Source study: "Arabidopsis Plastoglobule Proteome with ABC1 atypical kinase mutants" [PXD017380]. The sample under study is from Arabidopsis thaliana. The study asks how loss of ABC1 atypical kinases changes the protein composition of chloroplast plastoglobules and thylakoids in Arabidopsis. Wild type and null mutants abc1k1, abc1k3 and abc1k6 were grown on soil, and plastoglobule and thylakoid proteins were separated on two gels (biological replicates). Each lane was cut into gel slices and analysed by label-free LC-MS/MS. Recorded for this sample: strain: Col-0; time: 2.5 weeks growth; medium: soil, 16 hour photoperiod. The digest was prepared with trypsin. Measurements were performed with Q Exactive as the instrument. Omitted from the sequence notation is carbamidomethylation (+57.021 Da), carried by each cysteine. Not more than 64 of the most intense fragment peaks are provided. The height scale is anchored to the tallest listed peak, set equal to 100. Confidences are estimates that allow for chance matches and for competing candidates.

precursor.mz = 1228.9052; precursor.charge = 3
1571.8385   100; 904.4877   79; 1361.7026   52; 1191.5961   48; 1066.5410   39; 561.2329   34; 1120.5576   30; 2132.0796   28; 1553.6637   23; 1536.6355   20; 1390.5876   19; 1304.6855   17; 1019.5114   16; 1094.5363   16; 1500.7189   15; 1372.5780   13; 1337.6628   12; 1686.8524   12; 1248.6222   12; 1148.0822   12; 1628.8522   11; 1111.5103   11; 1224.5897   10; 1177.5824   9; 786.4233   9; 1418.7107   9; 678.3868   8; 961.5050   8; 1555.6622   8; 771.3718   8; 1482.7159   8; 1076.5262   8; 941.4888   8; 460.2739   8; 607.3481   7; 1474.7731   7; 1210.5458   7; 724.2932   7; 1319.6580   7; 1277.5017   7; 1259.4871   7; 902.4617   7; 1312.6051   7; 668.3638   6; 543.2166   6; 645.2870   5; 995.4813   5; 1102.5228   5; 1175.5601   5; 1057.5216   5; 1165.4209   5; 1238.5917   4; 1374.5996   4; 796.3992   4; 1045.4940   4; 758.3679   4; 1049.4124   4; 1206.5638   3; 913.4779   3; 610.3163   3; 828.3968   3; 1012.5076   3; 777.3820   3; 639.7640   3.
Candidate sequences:
#1 VAGDGPLGEAEDLLYPGGSFDPLGLATDPEAFAELK + an iron(III) ion in place of three protons (+52.911 Da) (site open) [0.40]
Fragment assignments: y4 460.27, internal-PGGSFD 561.23, y5 607.35, b7 610.32, y6 678.39, y15++ 786.42, y8 904.49, y9 1019.51, y21-H2O++ 1057.52, y21++ 1066.54, y10 1120.56, y22++ 1148.08, y11 1191.60, b13-H2O 1259.49, b13 1277.50, y12 1304.69, y13 1361.70, b14-H2O 1372.58, b14 1390.59, y27++ 1418.71, y14 1474.77, b15 1553.66, y15 1571.84, y16 1686.85, y21 2132.08